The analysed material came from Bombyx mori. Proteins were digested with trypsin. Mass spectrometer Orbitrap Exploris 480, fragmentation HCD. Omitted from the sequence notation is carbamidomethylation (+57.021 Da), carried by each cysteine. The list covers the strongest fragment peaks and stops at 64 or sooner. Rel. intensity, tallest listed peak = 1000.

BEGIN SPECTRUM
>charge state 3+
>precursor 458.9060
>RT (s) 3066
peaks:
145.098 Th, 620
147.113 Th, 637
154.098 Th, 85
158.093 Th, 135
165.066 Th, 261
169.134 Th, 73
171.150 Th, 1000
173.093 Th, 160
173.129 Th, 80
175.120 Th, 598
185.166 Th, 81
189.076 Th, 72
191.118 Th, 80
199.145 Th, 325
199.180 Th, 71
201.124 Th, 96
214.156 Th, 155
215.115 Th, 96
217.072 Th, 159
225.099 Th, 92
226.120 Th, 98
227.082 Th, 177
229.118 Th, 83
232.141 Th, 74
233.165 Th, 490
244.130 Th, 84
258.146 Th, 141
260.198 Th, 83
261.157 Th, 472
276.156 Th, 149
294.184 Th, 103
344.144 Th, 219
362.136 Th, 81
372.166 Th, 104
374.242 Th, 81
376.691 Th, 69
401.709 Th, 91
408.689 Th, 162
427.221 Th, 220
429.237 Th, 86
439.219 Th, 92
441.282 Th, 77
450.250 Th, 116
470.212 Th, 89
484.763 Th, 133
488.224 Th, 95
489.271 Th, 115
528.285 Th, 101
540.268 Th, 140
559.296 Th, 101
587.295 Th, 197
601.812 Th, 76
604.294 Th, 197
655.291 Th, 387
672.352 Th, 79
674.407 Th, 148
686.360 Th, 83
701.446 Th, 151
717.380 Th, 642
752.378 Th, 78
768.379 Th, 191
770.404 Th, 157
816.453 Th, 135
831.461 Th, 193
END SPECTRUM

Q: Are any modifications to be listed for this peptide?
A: Nope.

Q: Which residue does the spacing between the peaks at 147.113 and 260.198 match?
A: It works out to 113.085, which fits leucine or isoleucine (L/I) (residue mass 113.084).

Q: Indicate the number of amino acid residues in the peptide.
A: Number of residues: 12.

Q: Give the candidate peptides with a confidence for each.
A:
1. TAFSHLTDNQIK - very high

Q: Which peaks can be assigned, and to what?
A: 147.113 = y1 | 260.198 = y2 | 831.461 = y7 | 484.763 = y8^2 | 528.285 = y9^2 | 601.812 = y10^2 | 173.093 = b2 | 145.098 = a2
Likely interfering peptide: VVLDDINK (2+), giving 199.145 = b2 | 261.157 = y2 | 374.242 = y3 | 489.271 = y4 | 604.294 = y5 | 717.380 = y6 | 816.453 = y7